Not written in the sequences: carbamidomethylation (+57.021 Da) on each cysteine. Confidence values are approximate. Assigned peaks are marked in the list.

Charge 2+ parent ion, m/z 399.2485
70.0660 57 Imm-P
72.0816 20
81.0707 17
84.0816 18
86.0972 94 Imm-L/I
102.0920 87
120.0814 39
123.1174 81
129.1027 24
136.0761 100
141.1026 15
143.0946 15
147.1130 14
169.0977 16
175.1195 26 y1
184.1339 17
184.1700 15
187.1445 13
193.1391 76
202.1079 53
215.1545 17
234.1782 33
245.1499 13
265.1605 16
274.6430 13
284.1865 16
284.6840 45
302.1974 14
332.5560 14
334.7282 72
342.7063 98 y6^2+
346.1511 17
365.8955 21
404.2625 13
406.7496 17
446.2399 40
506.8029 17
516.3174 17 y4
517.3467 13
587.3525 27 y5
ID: LPAILDR - 70%

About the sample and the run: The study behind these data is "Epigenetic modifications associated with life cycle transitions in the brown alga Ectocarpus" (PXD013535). Material from Ectocarpus siliculosus was analysed. Recorded for this sample: strain: Ec32; material: histones from isolated nuclei; extract: acid-extracted histones, SDS-PAGE gel band, protease digest. The digesting enzyme was trypsin. Fragmentation: HCD; instrument: Q Exactive HF-X.